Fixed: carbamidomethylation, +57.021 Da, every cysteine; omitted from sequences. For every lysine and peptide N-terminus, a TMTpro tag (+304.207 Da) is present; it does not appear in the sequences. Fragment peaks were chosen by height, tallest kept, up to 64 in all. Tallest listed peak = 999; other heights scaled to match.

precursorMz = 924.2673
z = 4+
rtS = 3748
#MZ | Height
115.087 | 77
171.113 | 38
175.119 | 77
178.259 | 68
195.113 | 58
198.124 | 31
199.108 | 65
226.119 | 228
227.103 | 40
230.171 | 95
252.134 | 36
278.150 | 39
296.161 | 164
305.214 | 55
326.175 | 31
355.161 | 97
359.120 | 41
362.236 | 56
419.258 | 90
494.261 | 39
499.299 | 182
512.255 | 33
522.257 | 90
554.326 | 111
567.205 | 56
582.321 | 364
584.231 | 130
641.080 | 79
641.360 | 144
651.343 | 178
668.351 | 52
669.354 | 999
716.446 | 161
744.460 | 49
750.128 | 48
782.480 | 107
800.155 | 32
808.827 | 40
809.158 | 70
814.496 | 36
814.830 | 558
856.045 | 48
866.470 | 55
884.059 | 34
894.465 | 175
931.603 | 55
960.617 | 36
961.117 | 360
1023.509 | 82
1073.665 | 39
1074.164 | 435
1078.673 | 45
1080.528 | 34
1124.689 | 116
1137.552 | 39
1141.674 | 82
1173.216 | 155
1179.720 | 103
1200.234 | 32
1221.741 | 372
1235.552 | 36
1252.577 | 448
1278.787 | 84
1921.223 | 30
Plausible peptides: {"GGYSPQEGGDPPTPEPLKVTFKPQVR": "firm"}
Mass error: +1.4 ppm
Matched intensity: 88%
Bonds covered: 20 of 25
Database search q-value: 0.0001
Protein match: Caveolae-associated protein 4 (Cavin4, A2AMM0)
Location: 322-347
Organism: Mus musculus
Stretches of unproven order: P5-Q6, P14-E15, P16-L17, P23-V25
Annotated peaks:
- y_1, 175.119
- y_4, 499.299
- y_5, 931.603
- y_6, 1078.673
- y_7, 1179.720
- y_8, 1278.787
- y_9++, 856.045
- y_11, 1921.223
- y_11++, 961.117
- y_11+++, 641.080
- y_13++, 1074.164
- y_13+++, 716.446
- y_14++, 1124.689
- y_14+++, 750.128
- y_15++, 1173.216
- y_15+++, 782.480
- y_16++, 1221.741
- y_16+++, 814.830
- b_1, 362.236
- b_2, 419.258
- b_3, 582.321
- b_4, 669.354
- b_6, 894.465
- b_7, 1023.509
- b_8, 1080.528
- b_9, 1137.552
- b_10, 1252.577
- b_4-H2O, 651.343
- b_10-NH3, 1235.552
- a_3, 554.326
- a_4, 641.360
- a_6, 866.470
- PT-CO internal, 171.113
- PP internal, 195.113
- PQ-CO internal, 198.124
- PT internal, 199.108
- PQ internal, 226.119
- PE internal, 227.103
- PPT-H2O internal, 278.150
- PPT internal, 296.161
- PQE internal, 355.161
- EGGD internal, 359.120
- PPTPE internal, 522.257
- PQEGGD internal, 584.231
- intact tag, 305.214

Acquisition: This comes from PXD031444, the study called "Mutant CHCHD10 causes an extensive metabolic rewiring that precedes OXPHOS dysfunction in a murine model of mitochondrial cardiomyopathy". Organism of origin: Mus musculus. Sample details: material: heart. Cleaved with trypsin. Instrument: Orbitrap Fusion Lumos, HCD.